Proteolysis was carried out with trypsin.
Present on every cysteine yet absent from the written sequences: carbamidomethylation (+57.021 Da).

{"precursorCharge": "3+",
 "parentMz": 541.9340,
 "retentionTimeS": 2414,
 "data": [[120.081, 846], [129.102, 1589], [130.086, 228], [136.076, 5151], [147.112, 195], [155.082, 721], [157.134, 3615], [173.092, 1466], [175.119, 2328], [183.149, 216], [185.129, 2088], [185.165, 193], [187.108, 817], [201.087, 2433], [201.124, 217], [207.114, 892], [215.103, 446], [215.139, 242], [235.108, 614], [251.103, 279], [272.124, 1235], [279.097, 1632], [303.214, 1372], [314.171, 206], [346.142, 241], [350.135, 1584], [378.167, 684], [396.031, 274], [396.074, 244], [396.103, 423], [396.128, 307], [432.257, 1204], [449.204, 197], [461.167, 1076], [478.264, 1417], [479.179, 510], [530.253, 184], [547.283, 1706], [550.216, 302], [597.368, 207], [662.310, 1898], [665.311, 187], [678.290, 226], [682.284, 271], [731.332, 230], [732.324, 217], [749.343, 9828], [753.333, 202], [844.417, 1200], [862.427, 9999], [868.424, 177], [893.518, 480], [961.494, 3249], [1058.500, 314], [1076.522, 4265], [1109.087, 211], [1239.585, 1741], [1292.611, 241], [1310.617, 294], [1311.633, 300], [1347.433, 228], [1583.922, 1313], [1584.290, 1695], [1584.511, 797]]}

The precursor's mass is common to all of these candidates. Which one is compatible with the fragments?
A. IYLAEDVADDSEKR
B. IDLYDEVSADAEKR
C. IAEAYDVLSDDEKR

Candidate C. b and y ions matched in the spectrum: 4 for A, 4 for B and 13 for C.

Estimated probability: 0.99
Ions assigned:
862.427: y7
749.343: y6
136.076: imm Y
1076.522: y9
157.134: a2
961.494: y8
201.087: internal AE
175.119: y1
185.129: b2
662.310: y5
1239.585: y10
547.283: y4
279.097: internal YD
350.135: internal AYD
173.092: internal AE-CO
303.214: y2
272.124: internal AEA
432.257: y3
844.417: y7-H2O
207.114: internal AY-CO
187.108: internal DV-CO
378.167: internal YDV
235.108: internal AY
479.179: internal EAYD
215.103: internal DV
1310.617: y11
251.103: internal YD-CO
1292.611: y11-H2O
731.332: y6-H2O
201.124: internal LS
314.171: b3
449.204: internal AYDV